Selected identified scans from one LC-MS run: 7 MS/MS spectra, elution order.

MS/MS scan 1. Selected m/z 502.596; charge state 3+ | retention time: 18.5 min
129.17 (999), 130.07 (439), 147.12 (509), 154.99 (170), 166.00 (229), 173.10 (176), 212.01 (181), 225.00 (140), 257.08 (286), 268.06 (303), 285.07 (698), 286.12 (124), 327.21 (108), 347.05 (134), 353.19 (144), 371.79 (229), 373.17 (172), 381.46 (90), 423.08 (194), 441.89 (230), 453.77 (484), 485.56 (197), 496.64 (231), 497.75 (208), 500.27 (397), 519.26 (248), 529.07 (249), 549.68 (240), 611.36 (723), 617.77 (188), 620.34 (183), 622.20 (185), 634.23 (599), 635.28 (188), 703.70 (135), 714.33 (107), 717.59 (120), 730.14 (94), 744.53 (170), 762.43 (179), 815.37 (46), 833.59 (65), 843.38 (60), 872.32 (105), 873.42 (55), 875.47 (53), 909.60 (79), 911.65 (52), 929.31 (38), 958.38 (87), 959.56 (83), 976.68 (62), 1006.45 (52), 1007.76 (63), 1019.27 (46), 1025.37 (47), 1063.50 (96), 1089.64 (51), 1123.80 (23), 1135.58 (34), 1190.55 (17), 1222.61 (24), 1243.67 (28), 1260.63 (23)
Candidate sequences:
#1 FHSAGPFKDTATVK 99%
Fragment annotation:
- 147.12: y1
- 347.05: y3
- 519.26: y5
- 634.23: y6
- 762.43: y7
- 909.60: y8
- 1006.45: y9
- 1063.50: y10
- 611.36: y12^2
- 453.77: y13^3
- 285.07: b2
- 500.27: b5
- 872.32: b8
- 1260.63: b12
- 129.17: y1-18
- 1243.67: b12-17
- 257.08: a2
- 622.20: b12-17^2 or b12-18^2
- 496.64: precursor-18^3
- 635.28: y6 13C
- 873.42: b8 13C

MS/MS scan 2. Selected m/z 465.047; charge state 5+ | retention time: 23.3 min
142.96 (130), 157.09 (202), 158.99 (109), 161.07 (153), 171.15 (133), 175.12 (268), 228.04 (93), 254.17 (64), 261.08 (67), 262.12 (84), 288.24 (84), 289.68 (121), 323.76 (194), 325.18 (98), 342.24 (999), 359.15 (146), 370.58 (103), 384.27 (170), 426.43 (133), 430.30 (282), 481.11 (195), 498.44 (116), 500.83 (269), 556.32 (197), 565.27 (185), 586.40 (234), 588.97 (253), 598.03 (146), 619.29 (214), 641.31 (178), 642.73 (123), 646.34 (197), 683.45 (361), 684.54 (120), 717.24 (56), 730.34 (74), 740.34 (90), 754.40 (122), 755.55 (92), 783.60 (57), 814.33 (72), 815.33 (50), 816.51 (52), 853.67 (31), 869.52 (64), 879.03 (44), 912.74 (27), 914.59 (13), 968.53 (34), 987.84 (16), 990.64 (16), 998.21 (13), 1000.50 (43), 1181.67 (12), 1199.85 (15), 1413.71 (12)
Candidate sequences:
#1 RPAAAASADRDDRGPPTSVAALR 99%
Fragment annotation:
- 175.12: y1
- 288.24: y2
- 359.15: y3
- 430.30: y4
- 717.24: y7
- 814.33: y8
- 968.53: y10
- 619.29: y18^3
- 642.73: y19^3
- 254.17: b2
- 325.18: b3
- 754.40: b15^2
- 853.67: b17^2
- 157.09: y1-18
- 342.24: y3-17

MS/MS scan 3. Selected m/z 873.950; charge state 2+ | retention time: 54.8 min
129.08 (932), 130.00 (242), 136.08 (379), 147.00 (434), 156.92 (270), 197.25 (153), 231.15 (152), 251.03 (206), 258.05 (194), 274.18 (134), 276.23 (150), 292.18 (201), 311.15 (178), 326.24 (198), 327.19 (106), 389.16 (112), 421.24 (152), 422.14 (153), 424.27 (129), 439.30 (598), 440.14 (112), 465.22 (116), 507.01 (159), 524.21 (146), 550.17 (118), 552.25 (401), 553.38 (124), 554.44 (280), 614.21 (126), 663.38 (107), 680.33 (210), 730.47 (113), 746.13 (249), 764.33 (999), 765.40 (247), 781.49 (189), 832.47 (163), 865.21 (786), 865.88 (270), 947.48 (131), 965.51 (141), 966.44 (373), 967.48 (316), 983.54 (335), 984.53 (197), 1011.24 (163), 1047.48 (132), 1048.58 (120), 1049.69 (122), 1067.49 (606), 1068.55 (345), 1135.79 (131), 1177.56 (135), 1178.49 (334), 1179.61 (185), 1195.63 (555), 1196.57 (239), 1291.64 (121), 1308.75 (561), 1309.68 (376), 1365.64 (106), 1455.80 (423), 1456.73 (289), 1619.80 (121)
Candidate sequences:
#1 KYFLQTTTPLDYEK 99%
Fragment annotation:
- 147.00: y1
- 276.23: y2
- 554.44: y4
- 764.33: y6
- 966.44: y8
- 1067.49: y9
- 1195.63: y10
- 1308.75: y11
- 1455.80: y12
- 292.18: b2
- 552.25: b4
- 680.33: b5
- 781.49: b6
- 983.54: b8
- 129.08: y1-18
- 1177.56: y10-18
- 274.18: b2-18
- 663.38: b5-17
- 965.51: b8-18
- 421.24: b3-18 or y3-18
- 422.14: b3-17 or y3-17
- 439.30: y3 or b3
- 1291.64: b11-17 or y11-17
- 865.21: precursor-18^2
- 136.08: imm. Y
- 553.38: b4 13C
- 765.40: y6 13C
- 984.53: b8 13C
- 1068.55: y9 13C
- 1196.57: y10 13C
- 1309.68: y11 13C
- 1456.73: y12 13C

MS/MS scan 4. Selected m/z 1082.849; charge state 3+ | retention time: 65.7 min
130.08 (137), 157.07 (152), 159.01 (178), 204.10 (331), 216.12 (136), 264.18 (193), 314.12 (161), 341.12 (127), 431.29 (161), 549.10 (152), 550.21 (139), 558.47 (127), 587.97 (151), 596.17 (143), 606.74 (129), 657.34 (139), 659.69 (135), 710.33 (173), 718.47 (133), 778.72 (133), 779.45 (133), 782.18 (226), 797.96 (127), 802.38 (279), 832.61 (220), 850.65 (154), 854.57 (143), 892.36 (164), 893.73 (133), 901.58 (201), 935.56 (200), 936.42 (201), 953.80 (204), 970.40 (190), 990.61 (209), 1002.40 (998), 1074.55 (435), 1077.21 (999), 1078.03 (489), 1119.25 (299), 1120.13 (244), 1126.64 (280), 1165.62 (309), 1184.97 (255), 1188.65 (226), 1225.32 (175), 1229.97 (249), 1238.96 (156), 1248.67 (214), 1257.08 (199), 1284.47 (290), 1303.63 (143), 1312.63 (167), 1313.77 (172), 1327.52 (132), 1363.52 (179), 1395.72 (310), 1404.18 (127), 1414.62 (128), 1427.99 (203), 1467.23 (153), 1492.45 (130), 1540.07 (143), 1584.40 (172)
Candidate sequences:
#1 QDSQFEFKGPQAAQEQDFYTVELERGAK 90%
Fragment annotation:
- 431.29: y4
- 802.38: y7
- 901.58: y8
- 1002.40: y9
- 1165.62: y10
- 1312.63: y11
- 1119.25: y20^2
- 1257.08: y22^2
- 1363.52: b12
- 782.18: b14^2
- 130.08: y1-17
- 314.12: b3-17
- 216.12: a2 or y4^2
- 1077.21: precursor-18^3
- 1313.77: y11 13C

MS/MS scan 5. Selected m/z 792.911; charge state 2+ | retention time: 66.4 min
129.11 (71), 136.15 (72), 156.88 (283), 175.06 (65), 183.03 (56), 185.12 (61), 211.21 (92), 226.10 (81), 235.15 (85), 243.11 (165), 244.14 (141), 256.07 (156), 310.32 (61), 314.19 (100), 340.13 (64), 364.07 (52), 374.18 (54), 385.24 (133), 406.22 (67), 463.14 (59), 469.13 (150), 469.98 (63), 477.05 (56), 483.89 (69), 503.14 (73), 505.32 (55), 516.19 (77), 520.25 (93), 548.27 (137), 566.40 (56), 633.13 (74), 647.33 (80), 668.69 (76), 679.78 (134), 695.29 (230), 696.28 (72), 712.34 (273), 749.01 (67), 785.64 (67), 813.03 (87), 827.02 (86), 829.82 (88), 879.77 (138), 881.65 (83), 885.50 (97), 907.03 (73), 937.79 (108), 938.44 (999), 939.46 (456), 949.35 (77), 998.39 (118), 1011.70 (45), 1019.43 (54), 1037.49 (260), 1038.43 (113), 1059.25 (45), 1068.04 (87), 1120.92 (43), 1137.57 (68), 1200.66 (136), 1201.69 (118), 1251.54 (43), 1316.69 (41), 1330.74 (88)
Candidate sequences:
#1 AALEYVPEPELEPK 90%
Fragment annotation:
- 244.14: y2
- 712.34: y6
- 938.44: y8
- 1037.49: y9
- 1200.66: y10
- 256.07: b3
- 385.24: b4
- 548.27: b5
- 647.33: b6
- 129.11: y1-18
- 226.10: y2-18
- 695.29: y6-17
- 1019.43: y9-18
- 520.25: a5
- 136.15: imm. Y
- 696.28: y6-17 13C
- 939.46: y8 13C
- 1038.43: y9 13C
- 1201.69: y10 13C

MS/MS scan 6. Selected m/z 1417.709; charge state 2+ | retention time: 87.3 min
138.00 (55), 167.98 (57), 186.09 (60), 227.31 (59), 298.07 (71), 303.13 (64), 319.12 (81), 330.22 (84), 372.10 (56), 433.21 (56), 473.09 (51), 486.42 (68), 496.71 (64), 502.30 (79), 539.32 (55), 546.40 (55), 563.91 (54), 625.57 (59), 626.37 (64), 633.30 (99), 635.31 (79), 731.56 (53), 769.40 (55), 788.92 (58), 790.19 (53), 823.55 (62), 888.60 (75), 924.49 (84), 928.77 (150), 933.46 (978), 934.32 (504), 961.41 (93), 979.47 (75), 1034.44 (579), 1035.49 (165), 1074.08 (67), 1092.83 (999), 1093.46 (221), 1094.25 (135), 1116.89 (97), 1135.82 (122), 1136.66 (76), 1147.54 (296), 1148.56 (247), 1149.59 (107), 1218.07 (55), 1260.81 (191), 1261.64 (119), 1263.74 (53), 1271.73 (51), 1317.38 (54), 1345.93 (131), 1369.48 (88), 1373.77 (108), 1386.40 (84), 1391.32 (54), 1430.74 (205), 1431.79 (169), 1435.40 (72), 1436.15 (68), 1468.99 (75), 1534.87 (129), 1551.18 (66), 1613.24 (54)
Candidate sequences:
#1 FTDSLSPGSSPLSQGLLLTPNSSTQSGR 90%
Fragment annotation:
- 319.12: y3
- 635.31: y6
- 933.46: y9
- 1034.44: y10
- 1147.54: y11
- 1260.81: y12
- 1373.77: y13
- 1430.74: y14
- 823.55: y16^2
- 928.77: y18^2
- 1092.83: y22^2
- 979.47: b10
- 433.21: b4-18
- 546.40: b5-18
- 633.30: b6-18
- 961.41: b10-18
- 934.32: y9 13C
- 1035.49: y10 13C
- 1148.56: y11 13C
- 1261.64: y12 13C
- 1431.79: y14 13C

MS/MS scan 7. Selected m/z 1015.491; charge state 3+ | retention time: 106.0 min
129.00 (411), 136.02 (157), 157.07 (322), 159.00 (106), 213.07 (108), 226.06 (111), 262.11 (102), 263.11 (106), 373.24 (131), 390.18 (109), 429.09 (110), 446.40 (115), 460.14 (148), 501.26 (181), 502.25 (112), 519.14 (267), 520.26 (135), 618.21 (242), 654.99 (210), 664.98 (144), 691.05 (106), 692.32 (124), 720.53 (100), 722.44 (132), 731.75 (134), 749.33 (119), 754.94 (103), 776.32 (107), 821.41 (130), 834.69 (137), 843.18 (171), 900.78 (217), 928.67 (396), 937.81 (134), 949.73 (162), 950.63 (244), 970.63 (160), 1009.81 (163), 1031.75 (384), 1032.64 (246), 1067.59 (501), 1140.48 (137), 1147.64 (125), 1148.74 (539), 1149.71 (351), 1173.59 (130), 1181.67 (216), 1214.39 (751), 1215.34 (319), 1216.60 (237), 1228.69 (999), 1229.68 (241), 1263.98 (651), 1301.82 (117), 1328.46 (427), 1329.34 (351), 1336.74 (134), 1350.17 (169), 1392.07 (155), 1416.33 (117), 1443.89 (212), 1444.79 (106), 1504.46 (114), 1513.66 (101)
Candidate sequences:
#1 FNKEVMYAYVDQLDFCEKEFVSALR 99%
Fragment annotation:
- 446.40: y4
- 692.32: y6
- 821.41: y7
- 1181.67: y10
- 1328.46: y11
- 664.98: y11^2
- 722.44: y12^2
- 843.18: y14^2
- 900.78: y15^2
- 1031.75: y17^2
- 1148.74: y19^2
- 1214.39: y20^2
- 1263.98: y21^2
- 1392.07: y23^2
- 928.67: y23^3
- 262.11: b2
- 390.18: b3
- 519.14: b4
- 618.21: b5
- 749.33: b6
- 157.07: y1-18
- 429.09: y4-17
- 501.26: b4-18
- 949.73: y16^2 or y8
- 136.02: imm. Y
- 1329.34: y11 13C

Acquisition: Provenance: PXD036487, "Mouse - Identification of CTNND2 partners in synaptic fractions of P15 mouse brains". The sample comes from Mus musculus. Recorded for this sample: strain: Swiss; material: brain synaptic membrane fraction; time: postnatal day 15. For digestion, trypsin was used. Data were collected with HCD fragmentation on Orbitrap Fusion. Fragments were measured at unit resolution, so match them within 0.5 m/z.